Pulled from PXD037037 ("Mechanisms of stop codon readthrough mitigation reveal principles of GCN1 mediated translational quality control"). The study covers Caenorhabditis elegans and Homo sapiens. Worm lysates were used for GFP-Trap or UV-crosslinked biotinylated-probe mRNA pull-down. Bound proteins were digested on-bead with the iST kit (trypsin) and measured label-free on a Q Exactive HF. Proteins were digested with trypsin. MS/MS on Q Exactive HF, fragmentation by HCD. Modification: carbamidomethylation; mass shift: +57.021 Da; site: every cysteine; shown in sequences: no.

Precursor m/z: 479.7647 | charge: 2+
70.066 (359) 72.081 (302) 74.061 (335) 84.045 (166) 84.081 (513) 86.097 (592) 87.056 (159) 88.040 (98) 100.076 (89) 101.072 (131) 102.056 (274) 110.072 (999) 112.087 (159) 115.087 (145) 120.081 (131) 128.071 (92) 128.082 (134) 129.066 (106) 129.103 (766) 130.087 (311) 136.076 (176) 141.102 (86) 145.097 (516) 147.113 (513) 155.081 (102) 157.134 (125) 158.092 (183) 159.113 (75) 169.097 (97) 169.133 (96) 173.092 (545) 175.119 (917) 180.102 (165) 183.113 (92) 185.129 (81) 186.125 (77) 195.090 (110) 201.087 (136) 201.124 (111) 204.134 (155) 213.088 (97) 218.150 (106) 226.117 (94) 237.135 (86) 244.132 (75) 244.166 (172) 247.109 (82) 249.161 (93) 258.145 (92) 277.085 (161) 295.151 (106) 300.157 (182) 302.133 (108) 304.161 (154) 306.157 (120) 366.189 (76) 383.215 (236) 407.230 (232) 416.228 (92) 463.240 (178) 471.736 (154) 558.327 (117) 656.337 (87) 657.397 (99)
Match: TAEVADKPK
Conf.: 98%
Runners-up: none close
Theoretical neutral mass: 957.5131 Da; Error: +1.8 ppm; Bond coverage: 5 of 8; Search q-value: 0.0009; From protein: RRM domain-containing protein (rbd-1, Q9XU67); Residues: 570-578; Organism: Caenorhabditis elegans
Ions assigned:
y1: 147.113
y2: 244.166
y5: 558.327
y6: 657.397
b2: 173.092
b3: 302.133
y1-H2O: 129.103
y1-NH3: 130.087
b2-H2O: 155.081
a1: 74.061
a2: 145.097
int. AEV: 300.157
imm(P): 70.066
imm(V): 72.081
imm(E-H2O): 84.045
imm(K-NH3): 84.081
imm(D): 88.040
imm(E): 102.056